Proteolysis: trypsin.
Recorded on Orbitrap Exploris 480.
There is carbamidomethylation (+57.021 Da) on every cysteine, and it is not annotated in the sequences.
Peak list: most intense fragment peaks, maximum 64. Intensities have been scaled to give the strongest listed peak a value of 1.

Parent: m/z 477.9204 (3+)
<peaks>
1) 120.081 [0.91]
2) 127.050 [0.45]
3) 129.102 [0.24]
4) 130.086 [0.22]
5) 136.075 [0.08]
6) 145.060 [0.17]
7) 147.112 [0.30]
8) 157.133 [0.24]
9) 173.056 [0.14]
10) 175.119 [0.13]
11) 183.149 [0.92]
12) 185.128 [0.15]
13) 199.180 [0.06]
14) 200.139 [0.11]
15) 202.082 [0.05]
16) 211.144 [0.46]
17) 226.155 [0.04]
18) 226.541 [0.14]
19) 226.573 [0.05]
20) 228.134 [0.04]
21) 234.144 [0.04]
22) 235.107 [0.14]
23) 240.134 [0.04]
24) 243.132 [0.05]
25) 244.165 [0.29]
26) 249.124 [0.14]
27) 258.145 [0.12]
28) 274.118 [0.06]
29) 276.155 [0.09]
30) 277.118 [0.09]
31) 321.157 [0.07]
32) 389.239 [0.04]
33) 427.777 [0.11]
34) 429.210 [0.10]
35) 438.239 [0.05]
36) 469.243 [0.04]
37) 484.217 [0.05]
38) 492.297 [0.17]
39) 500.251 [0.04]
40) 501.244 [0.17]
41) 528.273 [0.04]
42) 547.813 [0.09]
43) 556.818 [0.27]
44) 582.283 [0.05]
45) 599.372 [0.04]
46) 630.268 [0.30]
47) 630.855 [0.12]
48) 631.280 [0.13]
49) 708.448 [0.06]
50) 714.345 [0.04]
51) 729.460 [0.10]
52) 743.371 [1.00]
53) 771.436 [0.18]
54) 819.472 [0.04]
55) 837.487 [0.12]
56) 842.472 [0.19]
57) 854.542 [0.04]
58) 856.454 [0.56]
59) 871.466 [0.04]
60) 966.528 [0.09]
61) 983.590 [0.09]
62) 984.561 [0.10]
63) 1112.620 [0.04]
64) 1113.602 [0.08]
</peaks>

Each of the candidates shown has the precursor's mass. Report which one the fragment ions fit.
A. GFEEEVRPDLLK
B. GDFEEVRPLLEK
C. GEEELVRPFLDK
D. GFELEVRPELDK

The answer is B.

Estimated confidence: near certain
Peaks accounted for:
m/z 120.081: immonium F
m/z 129.102: y1-H2O
m/z 130.086: y1-NH3
m/z 145.060: a2
m/z 147.112: y1
m/z 173.056: b2
m/z 258.145: y2-H2O
m/z 276.155: y2
m/z 389.239: y3
m/z 427.777: y7++
m/z 492.297: y8++
m/z 547.813: y9-H2O++
m/z 556.818: y9++
m/z 599.372: y5
m/z 854.542: y7
m/z 983.590: y8
m/z 1112.620: y9